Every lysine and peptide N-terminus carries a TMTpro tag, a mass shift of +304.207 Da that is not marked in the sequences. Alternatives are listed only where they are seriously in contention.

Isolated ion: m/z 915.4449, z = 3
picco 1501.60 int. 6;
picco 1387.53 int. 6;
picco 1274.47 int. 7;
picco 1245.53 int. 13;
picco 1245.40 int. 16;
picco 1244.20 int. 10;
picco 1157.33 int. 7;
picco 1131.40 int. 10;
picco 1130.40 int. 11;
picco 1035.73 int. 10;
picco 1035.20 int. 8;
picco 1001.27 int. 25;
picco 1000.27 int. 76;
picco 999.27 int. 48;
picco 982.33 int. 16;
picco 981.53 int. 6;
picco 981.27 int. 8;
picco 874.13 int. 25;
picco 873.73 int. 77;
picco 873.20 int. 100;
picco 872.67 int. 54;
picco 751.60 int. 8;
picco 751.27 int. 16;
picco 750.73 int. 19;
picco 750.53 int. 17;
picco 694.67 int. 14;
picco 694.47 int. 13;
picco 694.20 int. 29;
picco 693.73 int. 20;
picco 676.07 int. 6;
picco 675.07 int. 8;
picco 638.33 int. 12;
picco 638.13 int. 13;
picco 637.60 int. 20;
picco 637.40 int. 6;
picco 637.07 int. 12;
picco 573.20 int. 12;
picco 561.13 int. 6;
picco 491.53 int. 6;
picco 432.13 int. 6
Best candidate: DQQ(deam)SAFYEILNMPNLNEEQR, 0.25; or DQ(deam)QSAFYEILNMPNLNEEQR, 0.25; or DQQSAFYEILN(deam)MPNLNEEQR, 0.20; or DQQSAFYEILNMPN(deam)LNEEQR, 0.05
Too few site-determining ions to place the modification firmly.
Observed mass: 2743.313 Da
Marked peaks for the first candidate:
432.13: y3
561.13: y4
573.20: b7++
675.07: y5
694.20: b9++
750.73: b10++
873.20: b12++
981.27: y8-H2O
999.27: y8
1035.73: b15++
1130.40: y9
1131.40: y9 iso1
1157.33: b17++
1274.47: b8
1387.53: b9

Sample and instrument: The specimen is from Homo sapiens. Experimental condition: material: pluripotent stem cell chromatin; extract: anti-PCGF3+5 chromatin immunoprecipitation (RIME). Proteins were subjected to digestion with trypsin. The mass spectrometer used was Orbitrap Fusion Lumos, with CID as the fragmentation method. Low-resolution MS/MS; allow 0.5 m/z on fragment masses.